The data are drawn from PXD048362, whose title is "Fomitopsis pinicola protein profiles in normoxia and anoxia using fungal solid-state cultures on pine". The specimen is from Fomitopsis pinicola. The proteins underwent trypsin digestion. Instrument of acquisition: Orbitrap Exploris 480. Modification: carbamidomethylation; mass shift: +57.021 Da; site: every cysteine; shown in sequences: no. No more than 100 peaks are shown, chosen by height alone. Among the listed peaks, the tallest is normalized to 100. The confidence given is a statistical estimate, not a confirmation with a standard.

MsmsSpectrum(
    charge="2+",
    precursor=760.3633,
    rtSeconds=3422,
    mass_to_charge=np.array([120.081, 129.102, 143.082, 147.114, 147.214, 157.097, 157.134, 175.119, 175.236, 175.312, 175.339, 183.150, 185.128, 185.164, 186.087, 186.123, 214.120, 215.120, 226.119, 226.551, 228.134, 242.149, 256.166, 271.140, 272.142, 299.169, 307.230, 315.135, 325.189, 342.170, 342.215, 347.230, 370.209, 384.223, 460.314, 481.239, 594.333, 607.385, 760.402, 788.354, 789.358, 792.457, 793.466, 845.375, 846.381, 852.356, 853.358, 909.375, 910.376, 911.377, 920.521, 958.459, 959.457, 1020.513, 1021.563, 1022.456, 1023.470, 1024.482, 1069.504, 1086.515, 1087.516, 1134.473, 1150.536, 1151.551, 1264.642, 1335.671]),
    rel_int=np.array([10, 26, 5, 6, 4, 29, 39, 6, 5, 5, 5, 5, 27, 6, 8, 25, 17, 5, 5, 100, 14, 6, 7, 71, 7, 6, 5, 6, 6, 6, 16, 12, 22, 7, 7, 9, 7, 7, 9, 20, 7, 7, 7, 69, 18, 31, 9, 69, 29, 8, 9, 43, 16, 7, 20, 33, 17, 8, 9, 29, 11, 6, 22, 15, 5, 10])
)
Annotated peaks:
y1 +R 175.119
y7 852.356
y8 +G 909.375
y9 +L 1022.456
b2 +GV 157.097
b3 +N 271.140
b4 +V 370.209
y7-CH4SO 788.354
y8-CH4SO 845.375
y9-CH4SO 958.459
y10-CH4SO 1086.515
b5-NH3 481.239
b6-NH3 594.333
a2 129.102
a4 342.215
internal QLG 299.169
b3+i 272.142
y7-CH4SO+i 789.358
y8-CH4SO+i 846.381
y7+i 853.358
y8+i 910.376
y8+2i 911.377
y9-CH4SO+i 959.457
y10-CH4SO+i 1087.516
Best candidate: GVNVQLGPMM[Oxidation]NMGR
Reliability: 35%
Lower-ranked matches: GVNVQLGPMMNM[Oxidation]GR, probability 30%; GVNVQLGPM[Oxidation]MNMGR, probability 30%
Positional isomers that this scan does not fully resolve.
Neutral mass: 1518.712 Da
Looks chimeric with: AIANETQANFISIK/2 at m/z 760.41, with y1 147.114, b2 185.128, b3 256.166, y3 347.230, y4 460.314, y5 607.385, y7 792.457, y8 920.521, y9 1021.563